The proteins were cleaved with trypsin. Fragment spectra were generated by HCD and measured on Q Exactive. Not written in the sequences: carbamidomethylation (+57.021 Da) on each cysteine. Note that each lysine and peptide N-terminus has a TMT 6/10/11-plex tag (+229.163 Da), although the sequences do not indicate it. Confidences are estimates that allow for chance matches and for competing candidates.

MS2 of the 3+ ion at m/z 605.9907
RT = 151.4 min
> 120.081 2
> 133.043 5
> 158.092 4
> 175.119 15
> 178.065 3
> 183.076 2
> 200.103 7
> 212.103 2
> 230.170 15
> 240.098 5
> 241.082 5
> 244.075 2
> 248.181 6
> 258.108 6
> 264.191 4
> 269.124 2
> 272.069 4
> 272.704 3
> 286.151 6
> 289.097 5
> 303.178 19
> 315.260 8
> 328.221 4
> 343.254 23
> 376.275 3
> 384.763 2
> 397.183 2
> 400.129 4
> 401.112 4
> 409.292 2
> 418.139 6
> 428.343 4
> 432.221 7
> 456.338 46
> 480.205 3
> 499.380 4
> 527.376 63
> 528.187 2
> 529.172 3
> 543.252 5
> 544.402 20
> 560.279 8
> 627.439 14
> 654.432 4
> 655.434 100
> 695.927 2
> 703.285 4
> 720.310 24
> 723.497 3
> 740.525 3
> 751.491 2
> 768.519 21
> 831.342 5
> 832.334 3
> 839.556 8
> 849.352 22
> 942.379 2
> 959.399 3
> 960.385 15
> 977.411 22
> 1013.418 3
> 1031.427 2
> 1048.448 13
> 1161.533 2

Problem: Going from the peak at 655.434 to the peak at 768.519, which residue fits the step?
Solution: Taking the difference yields 113.085, in agreement with leucine or isoleucine (L/I), residue mass 113.084.

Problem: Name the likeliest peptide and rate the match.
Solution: LLAQLAQECQEQR
Probability: 99%

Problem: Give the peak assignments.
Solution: {"655.434": "b4", "527.376": "b3", "456.338": "b2", "720.310": "y5", "343.254": "b1", "849.352": "y6", "977.411": "y7", "768.519": "b5", "303.178": "y2", "230.170": "tag ion", "960.385": "y7-NH3", "175.119": "y1", "627.439": "a4", "1048.448": "y8", "839.556": "b6", "315.260": "a1", "560.279": "y4", "200.103": "internal AQ", "432.221": "y3", "258.108": "internal QE", "286.151": "y2-NH3", "418.139": "internal QEC", "289.097": "internal CQ", "240.098": "internal QE-H2O", "133.043": "imm. C(cam)", "543.252": "y4-NH3", "831.342": "y6-H2O", "428.343": "a2", "400.129": "internal QEC-H2O", "703.285": "y5-NH3", "158.092": "y1-NH3", "499.380": "a3", "740.525": "a5", "480.205": "y7-H2O^2", "959.399": "y7-H2O", "832.334": "y6-NH3", "1161.533": "y9", "1031.427": "y8-NH3", "751.491": "b5-NH3"}